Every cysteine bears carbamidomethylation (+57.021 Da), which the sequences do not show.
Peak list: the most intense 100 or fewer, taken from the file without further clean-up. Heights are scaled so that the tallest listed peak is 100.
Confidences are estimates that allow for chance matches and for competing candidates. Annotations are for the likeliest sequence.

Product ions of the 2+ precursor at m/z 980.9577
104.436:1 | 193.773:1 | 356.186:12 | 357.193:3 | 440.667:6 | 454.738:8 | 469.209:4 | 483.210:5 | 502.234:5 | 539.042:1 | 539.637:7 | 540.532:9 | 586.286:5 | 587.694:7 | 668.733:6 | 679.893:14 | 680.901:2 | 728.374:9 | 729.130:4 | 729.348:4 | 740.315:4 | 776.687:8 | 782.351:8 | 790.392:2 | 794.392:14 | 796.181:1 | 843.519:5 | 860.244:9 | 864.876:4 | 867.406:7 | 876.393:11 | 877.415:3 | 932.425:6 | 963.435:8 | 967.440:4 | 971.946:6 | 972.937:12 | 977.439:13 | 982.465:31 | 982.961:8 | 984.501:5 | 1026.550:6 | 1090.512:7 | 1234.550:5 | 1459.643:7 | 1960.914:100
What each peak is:
ion	m/z
y8	977.439
b3	356.186
y7	876.393
y12-NH3	1459.643
y14++	867.406
p-H2O++	971.946
y10	1234.550
b8-NH3	967.440
b3 13C	357.193
Top candidate: VQQEELEQTNEELSER
Match confidence: 90%
Mods: none | Theoretical neutral mass: 1959.9021 Da | Observed mass: 1959.901 Da | Order taken from the database: V1-Q2, E4-L6, E7-Q8, N10-R16

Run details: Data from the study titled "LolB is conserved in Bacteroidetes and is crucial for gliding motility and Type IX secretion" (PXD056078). This one is from Flavobacterium johnsoniae. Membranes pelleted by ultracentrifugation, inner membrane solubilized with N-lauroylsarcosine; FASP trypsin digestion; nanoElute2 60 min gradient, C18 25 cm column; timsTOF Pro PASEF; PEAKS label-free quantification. The proteins were cleaved with trypsin. These spectra were measured on timsTOF Pro.